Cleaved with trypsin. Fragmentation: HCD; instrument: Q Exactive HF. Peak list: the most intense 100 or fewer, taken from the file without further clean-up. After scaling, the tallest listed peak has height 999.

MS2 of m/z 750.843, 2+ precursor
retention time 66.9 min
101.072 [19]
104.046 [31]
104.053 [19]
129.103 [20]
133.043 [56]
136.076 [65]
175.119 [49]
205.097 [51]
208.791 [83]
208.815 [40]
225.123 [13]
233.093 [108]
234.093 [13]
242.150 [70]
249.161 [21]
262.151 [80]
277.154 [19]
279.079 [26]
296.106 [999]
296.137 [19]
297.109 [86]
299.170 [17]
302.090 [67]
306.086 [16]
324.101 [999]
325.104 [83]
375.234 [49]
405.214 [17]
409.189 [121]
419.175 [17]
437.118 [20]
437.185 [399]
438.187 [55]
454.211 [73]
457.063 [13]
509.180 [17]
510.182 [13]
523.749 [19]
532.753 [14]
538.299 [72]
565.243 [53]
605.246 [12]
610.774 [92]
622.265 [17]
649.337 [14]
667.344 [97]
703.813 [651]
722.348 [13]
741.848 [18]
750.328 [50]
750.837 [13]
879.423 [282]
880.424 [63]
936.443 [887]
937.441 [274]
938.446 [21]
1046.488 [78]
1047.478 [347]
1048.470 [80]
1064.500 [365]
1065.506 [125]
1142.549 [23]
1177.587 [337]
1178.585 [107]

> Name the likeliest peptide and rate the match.
C[Carbamidomethyl]YIQGPDEYLSR
Confidence: confident
Could also be: none found

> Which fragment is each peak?
* 101.072 = Imm-Q
* 133.043 = a1
* 136.076 = Imm-Y
* 175.119 = y1
* 242.150 = internal IQ
* 249.161 = internal YI-CO
* 262.151 = y2
* 277.154 = internal YI
* 296.106 = a2
* 297.109 = a2 isotope
* 299.170 = internal IQG
* 324.101 = b2
* 325.104 = b2 isotope
* 375.234 = y3
* 405.214 = internal YIQ
* 409.189 = a3
* 419.175 = b3-H2O
* 437.185 = b3
* 438.187 = b3 isotope
* 523.749 = y9-H2O²⁺
* 532.753 = y9²⁺
* 538.299 = y4
* 565.243 = b4
* 622.265 = b5
* 667.344 = y5
* 879.423 = y7
* 880.424 = y7 isotope
* 936.443 = y8
* 937.441 = y8 isotope
* 938.446 = y8 2nd isotope
* 1046.488 = y9-H2O
* 1047.478 = y9-NH3
* 1064.500 = y9
* 1065.506 = y9 isotope
* 1177.587 = y10
* 1178.585 = y10 isotope

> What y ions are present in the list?
y1, y2, y3, y4, y5, y7, y8, y9 and y10.

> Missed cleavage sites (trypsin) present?
None.